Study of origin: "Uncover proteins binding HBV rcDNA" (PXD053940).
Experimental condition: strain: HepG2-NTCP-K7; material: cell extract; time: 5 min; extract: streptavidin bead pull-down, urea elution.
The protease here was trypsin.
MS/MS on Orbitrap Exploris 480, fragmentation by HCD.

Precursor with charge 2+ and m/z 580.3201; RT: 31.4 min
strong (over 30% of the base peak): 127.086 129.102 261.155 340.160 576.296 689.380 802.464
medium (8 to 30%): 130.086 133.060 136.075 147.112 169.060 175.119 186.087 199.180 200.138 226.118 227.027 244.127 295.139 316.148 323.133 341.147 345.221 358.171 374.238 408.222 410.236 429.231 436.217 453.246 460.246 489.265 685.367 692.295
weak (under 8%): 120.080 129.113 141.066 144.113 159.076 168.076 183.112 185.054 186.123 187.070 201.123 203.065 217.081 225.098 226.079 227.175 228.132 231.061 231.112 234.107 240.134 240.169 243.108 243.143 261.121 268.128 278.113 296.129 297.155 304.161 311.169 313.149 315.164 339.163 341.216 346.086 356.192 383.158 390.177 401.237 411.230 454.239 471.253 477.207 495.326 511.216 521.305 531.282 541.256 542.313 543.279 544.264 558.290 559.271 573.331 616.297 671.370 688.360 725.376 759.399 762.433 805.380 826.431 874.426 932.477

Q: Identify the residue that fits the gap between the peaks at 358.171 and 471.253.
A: Observed 113.082, residue mass 113.084, matched to leucine or isoleucine (L/I).

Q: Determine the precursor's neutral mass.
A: With 1.00728 as the proton mass, (m/z − 1.00728) × 2 = 1158.626 Da.

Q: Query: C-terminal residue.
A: K (lysine).

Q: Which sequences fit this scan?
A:
1. EGK[+43.0058]LISDINK [fairly high]

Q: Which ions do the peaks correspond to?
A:
y_1-H2O: 129.102
y_1-NH3: 130.086
y_1: 147.112
a_2: 159.076
b_2-H2O: 169.060
internal IS-H2O: 183.112
internal SD-H2O: 185.054
b_2: 187.070
internal LI-CO: 199.180
internal IN-CO: 200.138
internal IS: 201.123
internal SD: 203.065
internal LI: 227.175
internal IN: 228.132
y_2-H2O: 243.143
y_2-NH3: 244.127
y_2: 261.155
internal ISD: 316.148
b_3-H2O: 340.160
b_3-NH3: 341.147
b_3: 358.171
y_3: 374.238
internal LISD: 429.231
b_4-H2O: 453.246
b_4: 471.253
y_4: 489.265
y_5-H2O: 558.290
y_5-NH3: 559.271
y_5: 576.296
b_6: 671.370
y_6: 689.380
y_7: 802.464

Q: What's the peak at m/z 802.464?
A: m/z 802.464 is identified as y_7, representing the last 7 residues (LISDINK), charge 1+.